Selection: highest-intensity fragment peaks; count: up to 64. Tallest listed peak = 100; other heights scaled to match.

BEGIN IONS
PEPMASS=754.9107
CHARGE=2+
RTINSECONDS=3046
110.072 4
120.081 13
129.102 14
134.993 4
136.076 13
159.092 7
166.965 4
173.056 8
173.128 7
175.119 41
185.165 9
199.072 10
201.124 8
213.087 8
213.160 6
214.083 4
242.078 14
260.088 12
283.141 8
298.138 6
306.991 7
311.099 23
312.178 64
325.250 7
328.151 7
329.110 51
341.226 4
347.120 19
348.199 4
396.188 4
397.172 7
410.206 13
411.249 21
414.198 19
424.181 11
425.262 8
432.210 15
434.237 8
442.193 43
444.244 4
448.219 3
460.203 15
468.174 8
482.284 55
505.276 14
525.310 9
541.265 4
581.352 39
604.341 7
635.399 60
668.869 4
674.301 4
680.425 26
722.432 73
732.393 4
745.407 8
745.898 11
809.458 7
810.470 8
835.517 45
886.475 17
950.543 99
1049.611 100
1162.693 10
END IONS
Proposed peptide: N(deam)GSSIVDLSPLIHR (99%)
Mods: deamidation on N1
Formula: C65H109N19O22
Intensity explained: 63%
Source protein: Cation-independent mannose-6-phosphate receptor (IGF2R, P11717)
Location: 1656-1669
Species: Homo sapiens
Precursor neutral mass: 1507.807 Da
Peak labels:
1049.611	y9
950.543	y8
722.432	y6
312.178	y2
635.399	y5
329.110	b4-18
835.517	y7
442.193	b5-18
175.119	y1
347.120	b4
460.203	b5
432.210	a5
242.078	b3-18
260.088	b3
745.898	p-18^2+
1162.693	y10
185.165	internal IV-28
525.310	y9^2+
201.124	internal SI
173.056	b2
425.262	y3
173.128	internal SI-28
213.160	internal IV
110.072	immonium H
541.265	b6-18
674.301	b7

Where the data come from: Sampled organism(s): Homo sapiens. Digested with trypsin. Frag. method: HCD.